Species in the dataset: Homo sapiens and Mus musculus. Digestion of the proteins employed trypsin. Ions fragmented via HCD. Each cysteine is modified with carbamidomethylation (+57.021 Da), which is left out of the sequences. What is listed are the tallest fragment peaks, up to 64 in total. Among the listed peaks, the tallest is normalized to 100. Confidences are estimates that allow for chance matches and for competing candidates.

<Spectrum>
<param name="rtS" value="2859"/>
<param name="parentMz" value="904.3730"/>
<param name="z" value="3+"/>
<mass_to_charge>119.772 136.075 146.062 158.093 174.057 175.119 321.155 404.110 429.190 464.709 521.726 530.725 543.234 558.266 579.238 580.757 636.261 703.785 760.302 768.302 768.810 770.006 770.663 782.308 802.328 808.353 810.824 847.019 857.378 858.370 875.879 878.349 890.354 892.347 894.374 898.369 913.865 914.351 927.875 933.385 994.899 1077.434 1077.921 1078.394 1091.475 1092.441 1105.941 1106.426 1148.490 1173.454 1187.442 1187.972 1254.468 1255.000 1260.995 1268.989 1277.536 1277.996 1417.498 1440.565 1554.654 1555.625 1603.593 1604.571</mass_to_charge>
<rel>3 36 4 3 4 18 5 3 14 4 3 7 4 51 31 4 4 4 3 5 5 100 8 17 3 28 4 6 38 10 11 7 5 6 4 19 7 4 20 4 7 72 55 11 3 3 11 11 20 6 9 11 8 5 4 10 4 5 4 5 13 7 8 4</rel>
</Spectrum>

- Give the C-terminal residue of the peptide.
  Arginine (R).

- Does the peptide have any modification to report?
  Yes, it has acetylation on the N-terminus.

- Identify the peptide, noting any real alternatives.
  [Acetyl]-MDDYRYRDNYEGYAPSDGYYR, probability 0.99

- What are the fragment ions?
  136.08: immonium Y
146.06: a1
158.09: y1-17
174.06: b1
175.12: y1
321.16: y2-17
404.11: b3
429.19: y7^2
464.71: y8^2
521.73: b7^2
558.27: y4
579.24: b8^2
636.26: b9^2
768.81: y13-18^2
770.01: y18^3
782.31: b11^2
808.35: y19^3
810.82: b12^2
857.38: y7
892.35: b13^2
898.37: p-18^3
927.88: b14^2
1077.43: b17^2
1091.48: y9
1105.94: b18^2
1148.49: y10
1254.47: b9-17
1261.00: y20-17^2
1268.99: b20^2
1277.54: y11
1554.65: y13
1603.59: b12-17